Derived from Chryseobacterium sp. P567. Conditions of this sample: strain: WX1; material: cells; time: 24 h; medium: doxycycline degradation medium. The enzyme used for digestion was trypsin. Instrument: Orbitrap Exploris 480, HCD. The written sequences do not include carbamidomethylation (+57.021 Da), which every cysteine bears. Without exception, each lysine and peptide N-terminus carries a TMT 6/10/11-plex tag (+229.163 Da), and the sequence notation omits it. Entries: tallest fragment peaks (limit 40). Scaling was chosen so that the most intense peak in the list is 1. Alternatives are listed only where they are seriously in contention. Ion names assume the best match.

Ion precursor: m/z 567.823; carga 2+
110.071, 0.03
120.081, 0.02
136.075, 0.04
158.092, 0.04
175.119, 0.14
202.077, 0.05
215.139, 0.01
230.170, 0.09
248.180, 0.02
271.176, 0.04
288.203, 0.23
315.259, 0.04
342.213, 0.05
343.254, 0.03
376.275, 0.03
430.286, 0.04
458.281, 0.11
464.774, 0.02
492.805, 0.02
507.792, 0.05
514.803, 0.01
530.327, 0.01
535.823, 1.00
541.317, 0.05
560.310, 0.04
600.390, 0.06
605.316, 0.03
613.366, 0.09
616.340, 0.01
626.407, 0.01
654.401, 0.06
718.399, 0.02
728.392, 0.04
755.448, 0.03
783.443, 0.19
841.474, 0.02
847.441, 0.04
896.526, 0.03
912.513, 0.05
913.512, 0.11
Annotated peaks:
* 535.823 = p-CH4SO 2+
* 288.203 = y2
* 783.443 = b5-CH4SO
* 175.119 = y1
* 458.281 = b2
* 230.170 = tag ion
* 613.366 = y5-CH4SO
* 654.401 = b4-CH4SO
* 541.317 = b3-CH4SO
* 430.286 = a2
* 315.259 = a1
* 728.392 = y6-CH4SO
* 271.176 = y2-NH3
* 158.092 = y1-NH3
* 847.441 = b5
* 343.254 = b1
* 605.316 = b3
* 896.526 = b6-CH4SO
* 718.399 = b4
* 530.327 = y4
First choice: IDM[Oxidation]IELR (confident, 99%)
Theoretical neutral mass: 1133.6317 Da
Backbone bonds with an ion: 6 of 6
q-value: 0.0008
Order taken from the database: none